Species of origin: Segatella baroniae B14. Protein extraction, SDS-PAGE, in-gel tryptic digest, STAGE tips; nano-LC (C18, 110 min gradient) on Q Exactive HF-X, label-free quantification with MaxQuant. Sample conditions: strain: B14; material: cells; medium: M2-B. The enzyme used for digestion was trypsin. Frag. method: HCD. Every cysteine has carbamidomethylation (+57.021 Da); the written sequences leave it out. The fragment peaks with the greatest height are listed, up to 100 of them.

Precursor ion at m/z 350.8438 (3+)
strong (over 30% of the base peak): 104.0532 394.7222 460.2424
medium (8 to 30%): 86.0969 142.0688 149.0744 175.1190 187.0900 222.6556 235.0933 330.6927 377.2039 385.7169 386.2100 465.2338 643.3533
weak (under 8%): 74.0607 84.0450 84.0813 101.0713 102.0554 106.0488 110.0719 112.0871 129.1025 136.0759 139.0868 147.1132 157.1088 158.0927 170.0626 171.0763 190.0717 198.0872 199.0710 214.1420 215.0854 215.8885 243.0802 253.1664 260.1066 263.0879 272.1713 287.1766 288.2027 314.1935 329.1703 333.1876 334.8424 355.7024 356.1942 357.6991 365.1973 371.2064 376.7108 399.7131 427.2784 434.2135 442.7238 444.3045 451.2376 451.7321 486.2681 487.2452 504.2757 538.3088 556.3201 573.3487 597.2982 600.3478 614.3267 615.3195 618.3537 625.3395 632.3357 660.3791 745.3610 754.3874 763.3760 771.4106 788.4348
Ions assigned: y1 +R (175.1190) | y3 +IR (444.3045) | y3 2+ (222.6556) | y4 +E (573.3487) | y4 2+ (287.1766) | y5 +S (660.3791) | y5 2+ (330.6927) | y6 +Q (788.4348) | y6 2+ (394.7222) | y7 2+ +M (460.2424) | b2 +MM (263.0879) | y1-H2O (157.1088) | y1-NH3 (158.0927) | y2-NH3 (314.1935) | y3-NH3 (427.2784) | y3-NH3 2+ (214.1420) | y4-NH3 (556.3201) | y5-NH3 (643.3533) | y6-NH3 (771.4106) | y6-H2O 2+ (385.7169) | y6-NH3 2+ (386.2100) | y7-H2O 2+ (451.2376) | y7-NH3 2+ (451.7321) | a2 (235.0933) | internal MQ (260.1066) | internal SEIR (486.2681) | imm E-H2O (84.0450) | imm L/I (86.0969) | imm Q (101.0713) | imm E (102.0554) | imm M (104.0532) | imm R-NH3 (112.0871)
Proposed sequence: MMQSEIRR [firm]
Modifications: none
Formula: C41H75N15O13S2
Theoretical neutral mass: 1049.5110 Da
Explained intensity: 72%
Bonds covered: 6 of 7
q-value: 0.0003
Order not fixed by the main ion series: I6-R7